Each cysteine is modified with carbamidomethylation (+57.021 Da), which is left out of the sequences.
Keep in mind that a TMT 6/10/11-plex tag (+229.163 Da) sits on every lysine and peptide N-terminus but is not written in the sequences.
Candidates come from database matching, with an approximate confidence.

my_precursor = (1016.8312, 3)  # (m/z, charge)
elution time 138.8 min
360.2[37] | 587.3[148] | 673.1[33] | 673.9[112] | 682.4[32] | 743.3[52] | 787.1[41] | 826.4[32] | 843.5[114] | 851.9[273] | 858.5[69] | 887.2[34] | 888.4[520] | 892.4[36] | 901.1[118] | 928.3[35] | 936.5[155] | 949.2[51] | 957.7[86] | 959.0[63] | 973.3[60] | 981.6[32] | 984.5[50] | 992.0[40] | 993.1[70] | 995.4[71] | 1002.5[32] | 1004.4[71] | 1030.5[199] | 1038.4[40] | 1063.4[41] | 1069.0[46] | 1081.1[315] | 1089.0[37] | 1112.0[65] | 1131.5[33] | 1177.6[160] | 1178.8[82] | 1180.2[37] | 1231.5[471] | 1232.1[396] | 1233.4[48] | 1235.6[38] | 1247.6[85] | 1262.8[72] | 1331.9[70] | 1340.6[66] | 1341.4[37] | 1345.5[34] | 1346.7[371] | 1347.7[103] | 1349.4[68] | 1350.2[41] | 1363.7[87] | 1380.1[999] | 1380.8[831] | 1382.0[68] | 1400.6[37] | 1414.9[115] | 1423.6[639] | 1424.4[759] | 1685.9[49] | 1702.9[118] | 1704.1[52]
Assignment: TSNQEVPFDVPELWFGDDRPSLSPS
Conf.: 0.99
Theoretical neutral mass: 3047.4715 Da | Mass error: +0.1 ppm | Matched intensity: 58% | Protein: Leucine-rich PPR motif-containing protein, mitochondrial (Lrpprc, Q6PB66) | Position in protein: 1001-1025 | Measured neutral mass: 3047.472 Da | Residues whose order the peaks leave open: T1-V6, P7-F8, P11-E12, P20-L22, P24-S25
Ions assigned:
ion	m/z
y6	587.3
y12^2	682.4
y7	743.3
b12^2	787.1
b13^2	843.5
y15^2	851.9
y8	858.5
b6	888.4
y16^2	901.1
b14^2	936.5
y17^2	959.0
y9	973.3
y10	1030.5
y19^2	1081.1
y11	1177.6
b19^2	1231.5
b9	1247.6
b10	1346.7
b10 M+1	1347.7
y12	1363.7
b22^2	1380.1
b23-H2O^2	1414.9
b23^2	1423.6
b13	1685.9
y15	1702.9

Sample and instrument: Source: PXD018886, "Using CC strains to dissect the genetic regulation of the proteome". Sample from Mus musculus. Conditions of this sample: material: liver; strain: Collaborative Cross inbred strains (mixed); mixed: 10 Collaborative Cross mice of both sexes plus pooled reference channel. The proteins underwent trypsin digestion. Spectra from Orbitrap Fusion Lumos, fragmentation method CID. Fragments were measured at unit resolution, so match them within 0.5 m/z.